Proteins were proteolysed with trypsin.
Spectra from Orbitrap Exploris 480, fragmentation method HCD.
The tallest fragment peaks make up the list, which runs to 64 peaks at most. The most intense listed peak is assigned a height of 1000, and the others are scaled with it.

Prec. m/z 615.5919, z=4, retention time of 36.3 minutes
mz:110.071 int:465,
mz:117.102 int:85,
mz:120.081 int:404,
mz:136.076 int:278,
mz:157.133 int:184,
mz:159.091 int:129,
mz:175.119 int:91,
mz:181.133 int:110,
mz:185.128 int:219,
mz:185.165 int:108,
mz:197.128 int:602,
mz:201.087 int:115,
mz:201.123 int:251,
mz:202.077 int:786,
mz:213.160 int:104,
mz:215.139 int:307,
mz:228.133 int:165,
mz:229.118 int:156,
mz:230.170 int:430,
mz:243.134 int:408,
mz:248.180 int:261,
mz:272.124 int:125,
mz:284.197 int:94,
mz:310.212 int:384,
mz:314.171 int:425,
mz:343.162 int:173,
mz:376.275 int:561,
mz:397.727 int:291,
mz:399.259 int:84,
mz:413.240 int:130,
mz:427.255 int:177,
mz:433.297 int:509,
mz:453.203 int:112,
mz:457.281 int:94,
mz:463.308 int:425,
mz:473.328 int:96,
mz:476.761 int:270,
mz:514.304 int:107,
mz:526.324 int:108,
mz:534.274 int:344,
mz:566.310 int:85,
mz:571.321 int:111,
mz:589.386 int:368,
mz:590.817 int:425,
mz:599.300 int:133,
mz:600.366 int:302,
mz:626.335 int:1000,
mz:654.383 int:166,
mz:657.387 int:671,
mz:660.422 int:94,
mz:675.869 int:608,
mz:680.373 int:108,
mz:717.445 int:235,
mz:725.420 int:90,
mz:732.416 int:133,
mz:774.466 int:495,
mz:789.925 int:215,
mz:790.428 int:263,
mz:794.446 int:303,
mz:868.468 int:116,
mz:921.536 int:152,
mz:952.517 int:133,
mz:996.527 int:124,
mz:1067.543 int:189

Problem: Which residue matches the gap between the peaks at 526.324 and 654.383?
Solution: They sit 128.059 apart, and that matches glutamine (Q) (residue mass 128.059).

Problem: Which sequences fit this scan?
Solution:
1. IEALVQAGVDIVAIDSAHGHSK[+229.1629] [0.99]

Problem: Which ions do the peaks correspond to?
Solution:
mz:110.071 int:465 [Imm-H],
mz:117.102 int:85 [n/a],
mz:120.081 int:404 [n/a],
mz:136.076 int:278 [n/a],
mz:157.133 int:184 [internal AL-28],
mz:159.091 int:129 [n/a],
mz:175.119 int:91 [n/a],
mz:181.133 int:110 [n/a],
mz:185.128 int:219 [internal AL],
mz:185.165 int:108 [internal LV-28],
mz:197.128 int:602 [n/a],
mz:201.087 int:115 [internal EA],
mz:201.123 int:251 [internal DI-28],
mz:202.077 int:786 [n/a],
mz:213.160 int:104 [internal LV],
mz:215.139 int:307 [a2],
mz:228.133 int:165 [internal VQ],
mz:229.118 int:156 [internal DI],
mz:230.170 int:430 [whole tag],
mz:243.134 int:408 [b2],
mz:248.180 int:261 [n/a],
mz:272.124 int:125 [internal GVD],
mz:284.197 int:94 [internal ALV],
mz:310.212 int:384 [n/a],
mz:314.171 int:425 [b3],
mz:343.162 int:173 [internal AGVD],
mz:376.275 int:561 [y1],
mz:397.727 int:291 [y5^2],
mz:399.259 int:84 [a4],
mz:413.240 int:130 [internal EALV],
mz:427.255 int:177 [b4],
mz:433.297 int:509 [n/a],
mz:453.203 int:112 [n/a],
mz:457.281 int:94 [n/a],
mz:463.308 int:425 [y2],
mz:473.328 int:96 [n/a],
mz:476.761 int:270 [y7^2],
mz:514.304 int:107 [n/a],
mz:526.324 int:108 [b5],
mz:534.274 int:344 [y8^2],
mz:566.310 int:85 [n/a],
mz:571.321 int:111 [n/a],
mz:589.386 int:368 [n/a],
mz:590.817 int:425 [y9^2],
mz:599.300 int:133 [n/a],
mz:600.366 int:302 [y3],
mz:626.335 int:1000 [y10^2],
mz:654.383 int:166 [b6],
mz:657.387 int:671 [y4],
mz:660.422 int:94 [n/a],
mz:675.869 int:608 [y11^2],
mz:680.373 int:108 [n/a],
mz:717.445 int:235 [n/a],
mz:725.420 int:90 [b7],
mz:732.416 int:133 [y12^2],
mz:774.466 int:495 [n/a],
mz:789.925 int:215 [y13^2],
mz:790.428 int:263 [y13^2 isotope],
mz:794.446 int:303 [y5],
mz:868.468 int:116 [n/a],
mz:921.536 int:152 [n/a],
mz:952.517 int:133 [y7],
mz:996.527 int:124 [b10],
mz:1067.543 int:189 [y8]